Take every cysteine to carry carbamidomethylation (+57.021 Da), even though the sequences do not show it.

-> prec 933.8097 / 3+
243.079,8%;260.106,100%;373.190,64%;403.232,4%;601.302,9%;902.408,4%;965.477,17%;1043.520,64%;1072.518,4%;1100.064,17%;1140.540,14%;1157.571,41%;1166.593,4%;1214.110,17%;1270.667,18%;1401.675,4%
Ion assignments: 403.23 (y3), 1166.59 (y10), 965.48 (y17^2), 1043.52 (y19^2), 1100.06 (y20^2), 1157.57 (y21^2), 1214.11 (y22^2), 1270.67 (y23^2), 260.11 (b2), 373.19 (b3), 601.30 (b5), 243.08 (b2-NH3)
Peptide matches: {"MQLIDIGVNLTNSSFHDQQAAIVER": "90%"}
PTMs: none
Intensity explained: 93%
Backbone bonds with an ion: 8 of 24
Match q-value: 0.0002
Protein: Mg-dependent cytoplasmic DNase / RNase (tatD, Q88KH9)
Protein's organism: Pseudomonas putida
Residues whose order the peaks leave open: M1-Q2, G7-V8, N9-F15, H16-I22, V23-R25

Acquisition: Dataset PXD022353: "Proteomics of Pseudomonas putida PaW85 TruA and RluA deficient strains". Species: Pseudomonas putida KT2440. Recorded for this sample: strain: PaW85 (KT2440 isogenic); material: whole cells; genotype: wild type; medium: M9 glucose + casamino acids; time: mid-log phase. Digestion enzyme: trypsin. Note that the instrument was LTQ Orbitrap XL.